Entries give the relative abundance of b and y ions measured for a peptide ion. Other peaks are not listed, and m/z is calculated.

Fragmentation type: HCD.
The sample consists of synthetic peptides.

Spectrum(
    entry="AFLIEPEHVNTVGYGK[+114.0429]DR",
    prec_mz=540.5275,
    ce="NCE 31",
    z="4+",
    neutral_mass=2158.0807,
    MZ=[175.119, 219.113, 266.646, 290.146, 295.156, 332.197, 376.688, 405.199, 445.281, 454.733, 529.262, 532.284, 572.276, 589.305, 609.971, 680.342, 744.863, 752.369, 793.390, 809.390, 857.911, 908.458, 914.453, 1009.506, 1123.549, 1222.617],
    ab=[7, 56, 3, 5, 4, 19, 12, 10, 2, 3, 5, 8, 2, 45, 2, 18, 3, 19, 78, 100, 25, 9, 10, 5, 11, 3],
    ann=["y1", "b2", "y3²⁺", "y2", "y4²⁺", "b3", "y5²⁺", "y6²⁺", "b4", "y7²⁺", "y13³⁺", "y3", "y14³⁺", "y4", "y15³⁺", "y11²⁺", "y12²⁺", "y5", "y13²⁺", "y6", "y14²⁺", "y7", "y15²⁺", "y8", "y9", "y10"]
)

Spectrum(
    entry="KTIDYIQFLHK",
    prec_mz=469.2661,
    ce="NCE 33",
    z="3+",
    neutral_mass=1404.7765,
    MZ=[147.113, 230.150, 272.666, 284.172, 343.234, 397.256, 458.261, 532.282, 544.324, 621.324, 672.383, 734.408, 785.467, 948.530, 1063.557],
    ab=[37, 4, 4, 94, 10, 32, 52, 19, 60, 100, 49, 19, 17, 4, 16],
    ann=["y1", "b2", "y4²⁺", "y2", "b3", "y3", "b4", "y8²⁺", "y4", "b5", "y5", "b6", "y6", "y7", "y8"]
)

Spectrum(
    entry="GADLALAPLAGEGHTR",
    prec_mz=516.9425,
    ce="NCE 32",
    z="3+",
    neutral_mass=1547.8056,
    MZ=[129.066, 175.119, 244.093, 276.167, 328.659, 357.177, 364.178, 413.226, 420.720, 428.214, 469.246, 470.247, 504.765, 541.298, 561.307, 596.825, 599.290, 656.311, 727.348, 840.432, 937.485, 1008.522],
    ab=[13, 2, 36, 2, 1, 7, 5, 3, 5, 8, 100, 12, 25, 1, 2, 2, 4, 31, 51, 19, 39, 8],
    ann=["b2", "y1", "b3", "y2", "y6²⁺", "b4", "y7²⁺", "y3", "y8²⁺", "b5", "y9²⁺", "y4", "y10²⁺", "b6", "y11²⁺", "y12²⁺", "y5", "y6", "y7", "y8", "y9", "y10"]
)

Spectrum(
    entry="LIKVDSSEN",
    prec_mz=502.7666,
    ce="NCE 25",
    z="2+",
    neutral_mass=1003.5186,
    MZ=[133.061, 227.175, 262.103, 349.135, 355.270, 372.219, 436.167, 436.740, 454.339, 551.194, 569.366, 650.263, 656.398, 743.430, 778.358, 872.472, 891.442],
    ab=[84, 55, 8, 4, 6, 3, 6, 19, 11, 3, 19, 8, 12, 21, 100, 63, 16],
    ann=["y1", "b2", "y2", "y3", "b3", "b7²⁺", "y4", "b8²⁺", "b4", "y5", "b5", "y6", "b6", "b7", "y7", "b8", "y8"]
)